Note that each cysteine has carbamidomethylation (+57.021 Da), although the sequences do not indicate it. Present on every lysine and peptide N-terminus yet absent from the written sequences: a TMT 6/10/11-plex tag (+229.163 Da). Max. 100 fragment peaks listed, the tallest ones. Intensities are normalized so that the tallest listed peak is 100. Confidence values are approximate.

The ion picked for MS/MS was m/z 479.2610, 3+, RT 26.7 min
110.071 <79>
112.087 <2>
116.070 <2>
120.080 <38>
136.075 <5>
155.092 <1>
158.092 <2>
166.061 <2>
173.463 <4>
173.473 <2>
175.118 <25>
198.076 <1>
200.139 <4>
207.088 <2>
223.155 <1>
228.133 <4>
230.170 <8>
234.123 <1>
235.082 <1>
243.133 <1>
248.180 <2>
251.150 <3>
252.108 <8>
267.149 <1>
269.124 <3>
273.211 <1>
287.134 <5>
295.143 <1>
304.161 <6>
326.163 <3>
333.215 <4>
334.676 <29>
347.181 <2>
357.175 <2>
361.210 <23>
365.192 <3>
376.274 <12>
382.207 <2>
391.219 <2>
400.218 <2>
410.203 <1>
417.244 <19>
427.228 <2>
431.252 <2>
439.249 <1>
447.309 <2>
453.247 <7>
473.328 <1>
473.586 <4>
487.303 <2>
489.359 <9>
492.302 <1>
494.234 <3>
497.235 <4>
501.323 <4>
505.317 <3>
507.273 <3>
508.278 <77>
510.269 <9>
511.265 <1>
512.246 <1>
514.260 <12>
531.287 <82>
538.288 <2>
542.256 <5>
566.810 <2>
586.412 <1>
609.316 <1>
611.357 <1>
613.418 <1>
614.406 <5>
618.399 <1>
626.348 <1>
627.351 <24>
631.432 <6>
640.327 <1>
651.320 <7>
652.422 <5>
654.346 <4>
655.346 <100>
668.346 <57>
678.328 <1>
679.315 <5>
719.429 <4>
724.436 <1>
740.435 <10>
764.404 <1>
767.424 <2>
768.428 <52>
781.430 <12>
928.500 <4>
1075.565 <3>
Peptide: MFFLHNLER
Confidence in the match: confident, 99%
PTMs: only the fixed ones | Elemental formula: C64[13C]4H103N16[15N]O15S | Theoretical neutral mass: 1434.7645 Da | Error: -2.3 ppm | Matched intensity: 85% | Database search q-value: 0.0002 | Taxon: Chaetomium thermophilum | Observed mass: 1434.761 Da
Fragment assignments: immonium H at 110.07 | immonium R-17 at 112.09 | immonium F at 120.08 | y1-17 at 158.09 | y1 at 175.12 | int. NL-28 at 200.14 | int. LH-28 at 223.16 | int. NL at 228.13 | cleaved tag at 230.17 | int. LE at 243.13 | int. LH at 251.15 | int. HN at 252.11 | int. FF-28 at 267.15 | y2-17 at 287.13 | int. FF at 295.14 | y2 at 304.16 | y5-17^2 at 326.16 | a1 at 333.22 | y5^2 at 334.68 | int. NLE at 357.18 | b1 at 361.21 | int. LHN at 365.19 | y6^2 at 391.22 | y3-17 at 400.22 | y3 at 417.24 | b5^2 at 453.25 | precursor-17^3 at 473.59 | int. HNLE at 494.23 | b2 at 508.28 | b6^2 at 510.27 | y4-17 at 514.26 | y4 at 531.29 | y8^2 at 538.29 | b7^2 at 566.81 | a3 at 627.35 | y5-17 at 651.32 | b3 at 655.35 | y5 at 668.35 | a4 at 740.44 | y6-17 at 764.40 | b4 at 768.43 | y6 at 781.43 | y7 at 928.50 | y8 at 1075.57

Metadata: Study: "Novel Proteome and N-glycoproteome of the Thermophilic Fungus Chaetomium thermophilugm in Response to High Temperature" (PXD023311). The sample was sourced from Thermochaetoides thermophila. Conditions of this sample: strain: CGMCC 3.17990; material: mycelium; medium: CCM medium; time: 3 days growth; temperature: 30, 50 and 55 °C mixed in one TMT set; fraction: 10. Enzyme used for proteolysis: trypsin. Mass spectrometer: Q Exactive Plus. Fragmentation method: HCD.